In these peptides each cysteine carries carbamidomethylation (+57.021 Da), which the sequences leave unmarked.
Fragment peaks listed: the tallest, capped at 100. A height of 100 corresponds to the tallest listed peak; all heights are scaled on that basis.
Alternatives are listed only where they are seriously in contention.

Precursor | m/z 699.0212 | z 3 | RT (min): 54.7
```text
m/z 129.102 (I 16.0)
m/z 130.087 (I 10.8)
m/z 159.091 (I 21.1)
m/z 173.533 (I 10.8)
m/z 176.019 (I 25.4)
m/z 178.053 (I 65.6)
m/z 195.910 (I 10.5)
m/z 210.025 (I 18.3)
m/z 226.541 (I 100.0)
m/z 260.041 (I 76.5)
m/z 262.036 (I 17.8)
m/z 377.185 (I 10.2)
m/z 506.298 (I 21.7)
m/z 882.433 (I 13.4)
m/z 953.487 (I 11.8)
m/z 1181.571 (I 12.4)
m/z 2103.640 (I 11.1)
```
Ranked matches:
- WKEENKVDIAFNDPVYK, probability 90%
PTMs: none; Calculated monoisotopic mass: 2094.0422 Da; Intensity explained: 24%; Residues whose order the peaks leave open: W1-V7, D8-I9, F11-D13, P14-K17
Annotation:
129.102: y1-18
130.087: y1-17
159.091: Imm-W
506.298: y4
882.433: y7
953.487: y8
1181.571: y10

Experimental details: In terms of species, the sample is from Fervidobacterium changbaicum. Recorded for this sample: strain: CBS-1; genome: CP026721. Proteolytic enzyme: trypsin. The instrument in this experiment was Orbitrap Exploris 480.